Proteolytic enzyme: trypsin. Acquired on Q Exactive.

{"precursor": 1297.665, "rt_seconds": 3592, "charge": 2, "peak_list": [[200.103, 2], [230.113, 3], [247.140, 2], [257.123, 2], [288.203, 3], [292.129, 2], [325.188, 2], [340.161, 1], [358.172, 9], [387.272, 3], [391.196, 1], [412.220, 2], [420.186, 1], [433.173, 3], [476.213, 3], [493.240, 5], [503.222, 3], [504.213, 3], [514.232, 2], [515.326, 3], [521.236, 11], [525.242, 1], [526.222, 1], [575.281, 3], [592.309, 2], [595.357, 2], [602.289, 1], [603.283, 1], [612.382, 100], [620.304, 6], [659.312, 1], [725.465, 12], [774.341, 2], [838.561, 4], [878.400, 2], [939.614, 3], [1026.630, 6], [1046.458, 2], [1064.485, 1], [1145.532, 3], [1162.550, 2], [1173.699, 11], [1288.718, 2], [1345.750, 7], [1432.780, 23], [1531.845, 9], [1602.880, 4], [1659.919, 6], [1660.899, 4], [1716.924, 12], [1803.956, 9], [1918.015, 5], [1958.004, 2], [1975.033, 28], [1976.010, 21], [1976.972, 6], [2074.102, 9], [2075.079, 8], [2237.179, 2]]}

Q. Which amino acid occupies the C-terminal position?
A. R (arginine).

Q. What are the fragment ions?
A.
y6	612.38
y21	1975.03
y14	1432.78
y18	1716.92
y7	725.47
y11	1173.70
b5	521.24
y19	1803.96
y15	1531.85
b4	358.17
y22	2074.10
y13	1345.75
y10	1026.63
b6	620.30
y17	1659.92
y20	1918.02
a5	493.24
y16	1602.88
y8	838.56
y5	515.33
b5-H2O	503.22
b3	230.11
y2	288.20
b5-NH3	504.21
b13-NH3	1145.53
y3	387.27
y6-NH3	595.36
int. GAQ	257.12
b8-NH3	774.34
y21-NH3	1958.00
a6	592.31
y23	2237.18
int. QY	292.13
int. AQ	200.10
y12	1288.72
int. PGAV	325.19
b9	878.40
b12-NH3	1046.46
b13	1162.55
b6-NH3	603.28
b6-H2O	602.29
b7-H2O	659.31
b4-H2O	340.16
int. QYV	391.20
int. GAQY	420.19

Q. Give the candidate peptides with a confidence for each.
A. TGAQYVGNSGGAVSGDFSTLIPGAVLR
ID confidence: 0.99
Could also be: -

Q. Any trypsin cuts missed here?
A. No site was missed.

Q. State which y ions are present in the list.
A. y2, y3, y5, y6, y7, y8, y10, y11, y12, y13, y14, y15, y16, y17, y18, y19, y20, y21, y22 and y23.

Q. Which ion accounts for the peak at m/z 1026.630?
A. The ion at m/z 1026.630 is y10, corresponding to the last 10 residues (STLIPGAVLR), charge 1+.